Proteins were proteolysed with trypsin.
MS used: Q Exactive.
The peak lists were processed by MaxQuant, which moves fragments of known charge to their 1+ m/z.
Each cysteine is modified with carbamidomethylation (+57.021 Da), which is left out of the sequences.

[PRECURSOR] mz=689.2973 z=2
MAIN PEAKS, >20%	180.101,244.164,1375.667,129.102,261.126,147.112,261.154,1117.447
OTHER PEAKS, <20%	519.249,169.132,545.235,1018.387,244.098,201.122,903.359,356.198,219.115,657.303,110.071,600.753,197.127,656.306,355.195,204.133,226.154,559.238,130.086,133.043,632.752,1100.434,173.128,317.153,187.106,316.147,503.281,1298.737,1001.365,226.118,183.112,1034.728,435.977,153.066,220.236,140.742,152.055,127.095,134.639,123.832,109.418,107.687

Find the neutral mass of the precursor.
The m/z less the proton mass (1.00728), all multiplied by 2, is 1376.580 Da.

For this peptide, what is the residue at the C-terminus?
That is lysine (K).

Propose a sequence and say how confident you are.
LM(ox)VDCSHGNSNK - 0.99

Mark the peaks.
147.11 (y1), 261.15 (y2), 519.25 (y5), 656.31 (y6), 903.36 (y8), 1018.39 (y9), 559.24 (y10(2+)), 632.75 (y11(2+)), 261.13 (b2), 1117.45 (b10), 129.10 (y1-H2O), 130.09 (y1-NH3), 1001.37 (y9-NH3), 1100.43 (y10-NH3), 600.75 (y11-CH4SO(2+)), 197.13 (b2-CH4SO), 110.07 (imm. H), 133.04 (imm. C(cam))

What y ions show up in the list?
y1, y2, y5, y6, y8, y9, y10 and y11.

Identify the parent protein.
Phospho-2-dehydro-3-deoxyheptonate aldolase (DASC09_006180, A0AAV5QEW4, Saccharomycopsis crataegensis), residues 266 to 277.